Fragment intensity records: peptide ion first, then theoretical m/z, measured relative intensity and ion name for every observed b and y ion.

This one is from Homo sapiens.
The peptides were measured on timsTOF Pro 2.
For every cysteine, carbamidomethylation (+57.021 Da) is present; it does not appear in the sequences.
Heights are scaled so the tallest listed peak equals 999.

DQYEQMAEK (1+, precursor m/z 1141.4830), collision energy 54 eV
478.233/709 [y4]
536.199/799 [b4]
606.292/579 [y5]
664.257/529 [b5]
735.334/230 [y6]
795.298/819 [b6]
866.335/999 [b7]
995.378/340 [b8]
1026.456/240 [y8]

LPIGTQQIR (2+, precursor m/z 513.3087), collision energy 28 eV
211.144/102 [b2]
288.203/136 [y2]
324.228/110 [b3]
381.250/138 [b4]
416.262/115 [y3]
482.297/88 [b5]
544.320/133 [y4]
610.356/113 [b6]
645.368/131 [y5]
702.389/999 [y6]
738.414/65 [b7]
815.473/603 [y7]
912.526/115 [y8]

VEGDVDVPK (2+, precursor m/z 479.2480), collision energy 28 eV
244.166/240 [y2]
343.234/185 [y3]
401.167/456 [b4]
458.261/358 [y4]
557.329/444 [y5]
615.262/506 [b6]
672.356/247 [y6]
729.378/999 [y7]
811.383/271 [b8]
858.420/382 [y8]

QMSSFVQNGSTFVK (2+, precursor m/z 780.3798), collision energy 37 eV
347.138/578 [b3]
393.250/373 [y3]
581.239/638 [b5]
581.329/265 [y5]
638.351/169 [y6]
680.307/349 [b6]
752.394/999 [y7]
808.366/566 [b7]
880.452/704 [y8]
922.409/253 [b8]
979.521/518 [y9]
1126.589/493 [y10]
1213.621/126 [y11]
1300.653/319 [y12]

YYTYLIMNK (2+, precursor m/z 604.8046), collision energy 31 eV
327.134/999 [b2]
392.196/296 [y3]
428.182/200 [b3]
505.280/386 [y4]
591.245/289 [b4]
618.364/496 [y5]
704.329/386 [b5]
781.428/710 [y6]
817.413/407 [b6]
882.475/331 [y7]
1045.539/351 [y8]

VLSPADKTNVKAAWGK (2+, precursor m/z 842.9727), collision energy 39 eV
390.214/822 [y3]
461.251/774 [y4]
532.288/774 [y5]
583.309/967 [b6]
660.383/419 [y6]
759.451/564 [y7]
873.494/999 [y8]
926.494/403 [b9]
974.542/177 [y9]
1025.563/741 [b10]
1102.637/451 [y10]
1153.658/660 [b11]
1217.664/354 [y11]
1224.695/370 [b12]
1295.732/741 [b13]
1385.754/902 [y13]
1481.811/403 [b14]

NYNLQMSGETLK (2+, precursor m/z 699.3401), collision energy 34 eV
278.114/112 [b2]
361.245/988 [y3]
392.156/831 [b3]
505.241/561 [b4]
547.309/258 [y5]
633.299/685 [b5]
634.341/786 [y6]
764.340/270 [b6]
765.381/999 [y7]
893.440/584 [y8]
1006.524/314 [y9]
1120.567/303 [y10]
1138.483/123 [b10]

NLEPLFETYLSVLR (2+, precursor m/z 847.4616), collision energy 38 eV
357.177/837 [b3]
474.303/845 [y4]
567.314/94 [b5]
587.388/623 [y5]
714.382/282 [b6]
750.451/316 [y6]
851.499/999 [y7]
944.472/102 [b8]
980.541/546 [y8]
1107.536/205 [b9]
1127.609/828 [y9]
1337.746/435 [y11]

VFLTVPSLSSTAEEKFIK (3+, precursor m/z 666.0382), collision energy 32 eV
260.197/292 [y2]
360.228/484 [b3]
461.276/346 [b4]
535.360/438 [y4]
718.885/953 [y13(2+)]
768.419/999 [y14(2+)]
793.445/400 [y6]
818.943/453 [y15(2+)]
864.483/522 [y7]
875.485/584 [y16(2+)]
965.530/85 [y8]
1052.562/254 [y9]
1139.594/161 [y10]
1339.710/184 [y12]
1436.763/284 [y13]

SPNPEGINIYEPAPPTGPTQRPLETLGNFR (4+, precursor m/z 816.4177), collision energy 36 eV
695.336/405 [b7]
764.915/818 [y13(2+)]
793.426/636 [y14(2+)]
809.379/496 [b8]
892.476/196 [y16(2+)]
922.463/761 [b9]
941.003/950 [y17(2+)]
976.521/496 [y18(2+)]
1025.047/999 [y19(2+)]
1085.526/433 [b10]
1089.569/510 [y20(2+)]
1214.569/70 [b11]
1278.640/286 [b24(2+)]
1382.659/426 [b13]

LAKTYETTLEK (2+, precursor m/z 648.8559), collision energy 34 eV
276.155/131 [y2]
313.223/70 [b3]
389.239/57 [y3]
414.271/131 [b4]
490.287/158 [y4]
577.334/48 [b5]
591.335/103 [y5]
706.377/175 [b6]
720.377/350 [y6]
807.425/91 [b7]
883.441/428 [y7]
908.472/124 [b8]
984.488/999 [y8]
1021.556/44 [b9]
1112.583/101 [y9]
1150.599/89 [b10]
1183.620/97 [y10]

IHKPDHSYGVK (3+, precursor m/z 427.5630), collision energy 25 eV
251.150/543 [b2]
303.203/417 [y3]
345.682/590 [y6(2+)]
364.696/724 [b6(2+)]
379.245/385 [b3]
403.196/503 [y7(2+)]
408.212/543 [b7(2+)]
451.722/708 [y8(2+)]
466.266/606 [y4]
489.743/818 [b8(2+)]
515.769/802 [y9(2+)]
518.254/488 [b9(2+)]
553.298/566 [y5]
567.788/496 [b10(2+)]
584.299/999 [y10(2+)]
591.325/346 [b5]
690.357/488 [y6]
805.384/472 [y7]
815.416/472 [b7]
902.437/330 [y8]
1030.532/440 [y9]

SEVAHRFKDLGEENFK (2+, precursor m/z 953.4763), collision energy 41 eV
408.224/654 [y3]
537.267/999 [y4]
723.331/691 [y6]
827.416/321 [b7]
836.415/407 [y7]
951.442/123 [y8]
955.511/752 [b8]
1079.537/542 [y9]
1382.706/715 [y11]